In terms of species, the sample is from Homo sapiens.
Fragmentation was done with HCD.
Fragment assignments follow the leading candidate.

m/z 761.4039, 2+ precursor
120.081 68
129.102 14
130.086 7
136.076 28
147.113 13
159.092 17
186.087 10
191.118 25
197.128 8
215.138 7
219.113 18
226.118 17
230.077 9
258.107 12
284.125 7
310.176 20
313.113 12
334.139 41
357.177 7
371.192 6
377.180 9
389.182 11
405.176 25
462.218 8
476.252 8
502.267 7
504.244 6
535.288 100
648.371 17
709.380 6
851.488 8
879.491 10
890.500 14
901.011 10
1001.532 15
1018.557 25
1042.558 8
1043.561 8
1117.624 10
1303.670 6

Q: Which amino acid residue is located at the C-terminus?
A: Lysine (K)

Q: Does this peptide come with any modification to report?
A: No, there is none to report.

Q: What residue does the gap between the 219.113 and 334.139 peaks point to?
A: A gap of 115.026 fits aspartate (D), residue mass 115.027.

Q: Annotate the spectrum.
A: immonium F = 120.08; y1-18 = 129.10; y1-17 = 130.09; immonium Y = 136.08; y1 = 147.11; a2 = 191.12; b2 = 219.11; internal-PQ = 226.12; internal-QE = 258.11; y2 = 310.18; b3 = 334.14; internal-VQE = 357.18; internal-QEL = 371.19; a4 = 377.18; internal-PQY = 389.18; b4 = 405.18; a5 = 476.25; internal-LPQY = 502.27; b5 = 504.24; y4 = 535.29; y5 = 648.37; y7 = 890.50; y8-17 = 1001.53; y8 = 1018.56; y9 = 1117.62

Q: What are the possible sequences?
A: FADAVQELLPQYK (99%)